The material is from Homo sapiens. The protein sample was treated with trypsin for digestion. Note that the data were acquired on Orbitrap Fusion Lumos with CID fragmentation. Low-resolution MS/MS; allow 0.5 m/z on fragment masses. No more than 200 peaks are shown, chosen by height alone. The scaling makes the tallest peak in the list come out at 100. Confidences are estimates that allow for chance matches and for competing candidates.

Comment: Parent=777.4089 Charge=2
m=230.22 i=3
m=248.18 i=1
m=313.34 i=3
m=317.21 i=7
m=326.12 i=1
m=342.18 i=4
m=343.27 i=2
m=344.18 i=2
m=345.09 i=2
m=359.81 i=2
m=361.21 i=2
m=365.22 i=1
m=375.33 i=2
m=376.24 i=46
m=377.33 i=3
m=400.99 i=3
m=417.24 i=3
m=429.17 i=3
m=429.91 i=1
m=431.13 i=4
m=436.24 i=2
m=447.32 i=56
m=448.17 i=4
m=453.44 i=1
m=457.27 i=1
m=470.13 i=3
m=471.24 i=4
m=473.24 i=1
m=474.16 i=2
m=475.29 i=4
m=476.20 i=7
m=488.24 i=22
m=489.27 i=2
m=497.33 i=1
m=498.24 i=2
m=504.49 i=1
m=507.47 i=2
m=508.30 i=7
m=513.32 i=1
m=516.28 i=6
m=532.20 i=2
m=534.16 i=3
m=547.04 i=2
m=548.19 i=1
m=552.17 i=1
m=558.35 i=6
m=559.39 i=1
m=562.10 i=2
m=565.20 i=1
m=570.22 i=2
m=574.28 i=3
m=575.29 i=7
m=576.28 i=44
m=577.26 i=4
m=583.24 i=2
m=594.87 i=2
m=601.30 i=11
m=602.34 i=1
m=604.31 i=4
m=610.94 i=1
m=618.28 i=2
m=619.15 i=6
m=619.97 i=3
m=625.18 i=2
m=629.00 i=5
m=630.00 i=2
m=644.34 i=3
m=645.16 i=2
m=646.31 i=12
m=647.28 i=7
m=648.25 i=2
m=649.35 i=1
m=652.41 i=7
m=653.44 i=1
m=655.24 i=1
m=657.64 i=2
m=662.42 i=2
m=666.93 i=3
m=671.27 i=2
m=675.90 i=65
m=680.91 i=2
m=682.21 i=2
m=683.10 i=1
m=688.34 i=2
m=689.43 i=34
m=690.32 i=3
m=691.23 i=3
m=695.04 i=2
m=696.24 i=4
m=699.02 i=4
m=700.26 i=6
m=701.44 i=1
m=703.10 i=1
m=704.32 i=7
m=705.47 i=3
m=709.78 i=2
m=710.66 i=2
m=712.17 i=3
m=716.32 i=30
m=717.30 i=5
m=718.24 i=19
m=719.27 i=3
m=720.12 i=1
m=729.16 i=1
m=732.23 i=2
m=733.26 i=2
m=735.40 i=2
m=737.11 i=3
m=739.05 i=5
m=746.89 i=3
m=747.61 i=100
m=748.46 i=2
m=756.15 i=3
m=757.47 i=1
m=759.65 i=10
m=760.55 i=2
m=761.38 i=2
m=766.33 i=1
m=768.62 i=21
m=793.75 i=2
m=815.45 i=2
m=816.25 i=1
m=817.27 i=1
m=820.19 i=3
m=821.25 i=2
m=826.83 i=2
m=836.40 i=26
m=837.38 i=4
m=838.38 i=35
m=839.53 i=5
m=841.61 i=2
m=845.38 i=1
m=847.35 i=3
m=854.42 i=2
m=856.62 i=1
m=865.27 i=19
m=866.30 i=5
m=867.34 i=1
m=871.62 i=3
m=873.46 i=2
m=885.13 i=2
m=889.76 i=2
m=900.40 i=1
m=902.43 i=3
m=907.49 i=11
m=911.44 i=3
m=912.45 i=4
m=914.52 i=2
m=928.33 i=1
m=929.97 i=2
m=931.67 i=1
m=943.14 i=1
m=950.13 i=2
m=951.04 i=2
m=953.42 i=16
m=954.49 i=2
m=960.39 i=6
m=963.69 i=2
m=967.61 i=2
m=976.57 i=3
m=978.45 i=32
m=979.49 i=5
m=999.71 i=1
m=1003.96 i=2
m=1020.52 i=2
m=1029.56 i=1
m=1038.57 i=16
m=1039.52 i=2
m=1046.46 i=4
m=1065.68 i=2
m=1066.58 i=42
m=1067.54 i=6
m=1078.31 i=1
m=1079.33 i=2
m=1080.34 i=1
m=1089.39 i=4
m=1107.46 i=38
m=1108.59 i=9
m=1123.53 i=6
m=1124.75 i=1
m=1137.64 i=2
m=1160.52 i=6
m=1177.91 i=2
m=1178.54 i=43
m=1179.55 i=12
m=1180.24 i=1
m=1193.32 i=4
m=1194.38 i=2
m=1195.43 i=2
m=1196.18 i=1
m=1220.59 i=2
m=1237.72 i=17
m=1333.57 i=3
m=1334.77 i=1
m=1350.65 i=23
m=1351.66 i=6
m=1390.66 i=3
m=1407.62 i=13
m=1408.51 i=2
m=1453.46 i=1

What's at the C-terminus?
Lysine, written K.

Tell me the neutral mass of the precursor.
The value is 1552.803 Da, the product of (m/z − 1.00728) and 2.

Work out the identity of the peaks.
376.24 y1 | 377.33 y1 13C | 417.24 b4 | 447.32 y2 | 448.17 y2 13C | 488.24 a5 | 516.28 b5 | 558.35 y3-H2O | 559.39 y3-H2O 13C | 576.28 y3 | 577.26 y3 13C | 647.28 b6 | 648.25 b6 13C | 689.43 y4 | 700.26 b7-H2O | 701.44 b7-H2O 13C | 718.24 b7 | 719.27 b7 13C | 768.62 prec-H2O++ | 836.40 y5 | 847.35 b8-H2O | 865.27 b8 | 866.30 b8 13C | 907.49 y6 | 960.39 b9-H2O | 978.45 b9 | 979.49 b9 13C | 1020.52 y7-H2O | 1038.57 y7 | 1039.52 y7 13C | 1089.39 b10-H2O | 1107.46 b10 | 1108.59 b10 13C | 1160.52 b11-H2O | 1178.54 b11 | 1179.55 b11 13C

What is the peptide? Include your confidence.
DTEAVMAFLEAK(+229.16)
Probability: 99%
Next best: none found

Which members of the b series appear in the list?
b4, b5, b6, b7, b8, b9, b10 and b11.

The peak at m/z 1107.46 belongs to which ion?
Peak m/z 1107.46 -> b10: the first 10 residues (DTEAVMAFLE), charge 1+.

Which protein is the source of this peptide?
Centrosomal protein of 170 kDa (CEP170, Q5SW79), residues 896 to 907.